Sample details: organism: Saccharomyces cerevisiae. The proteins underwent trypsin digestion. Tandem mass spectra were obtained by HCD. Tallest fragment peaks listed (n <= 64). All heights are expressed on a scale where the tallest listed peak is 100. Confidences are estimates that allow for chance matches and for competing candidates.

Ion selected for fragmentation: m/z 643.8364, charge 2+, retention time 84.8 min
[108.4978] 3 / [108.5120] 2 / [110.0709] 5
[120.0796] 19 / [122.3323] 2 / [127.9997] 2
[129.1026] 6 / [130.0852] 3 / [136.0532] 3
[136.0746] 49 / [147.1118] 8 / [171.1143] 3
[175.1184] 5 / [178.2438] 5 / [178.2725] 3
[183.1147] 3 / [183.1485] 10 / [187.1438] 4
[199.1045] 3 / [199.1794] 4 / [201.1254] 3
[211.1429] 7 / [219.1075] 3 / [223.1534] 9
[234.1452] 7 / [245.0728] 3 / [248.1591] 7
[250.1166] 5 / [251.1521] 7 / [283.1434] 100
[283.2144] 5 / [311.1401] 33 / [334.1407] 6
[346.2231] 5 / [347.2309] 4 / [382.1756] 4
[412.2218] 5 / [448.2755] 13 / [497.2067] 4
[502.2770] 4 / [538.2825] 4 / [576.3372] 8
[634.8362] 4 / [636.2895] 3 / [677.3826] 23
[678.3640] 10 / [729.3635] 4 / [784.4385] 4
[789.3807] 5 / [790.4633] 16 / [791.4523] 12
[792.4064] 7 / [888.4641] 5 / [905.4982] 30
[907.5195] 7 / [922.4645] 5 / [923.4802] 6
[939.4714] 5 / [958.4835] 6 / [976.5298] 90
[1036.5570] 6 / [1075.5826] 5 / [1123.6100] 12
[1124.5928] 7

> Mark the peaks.
147.1118 y1, 248.1591 y2, 448.2755 y4, 576.3372 y5, 677.3826 y6, 790.4633 y7, 905.4982 y8, 976.5298 y9, 1123.6100 y10, 311.1401 b2, 382.1756 b3, 497.2067 b4, 129.1026 y1-18, 130.0852 y1-17, 888.4641 y8-17, 283.1434 a2, 634.8362 precursor-18(2+), 334.1407 internal-FAD, 120.0796 Imm-F, 136.0746 Imm-Y

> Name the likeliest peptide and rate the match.
YFADLTQSITK
Confidence in the match: 0.99

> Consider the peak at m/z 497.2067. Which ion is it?
At m/z 497.2067 the ion is b4, which denotes the first 4 residues (YFAD), charge 1+.

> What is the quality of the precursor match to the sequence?
Taking 643.8350 as the calculated m/z, the error equals +2.2 ppm.

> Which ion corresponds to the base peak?
The peak at m/z 283.1434 is assigned to a2, which represents the first 2 residues (YF), charge 1+, minus CO.

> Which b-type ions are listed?
b2, b3 and b4.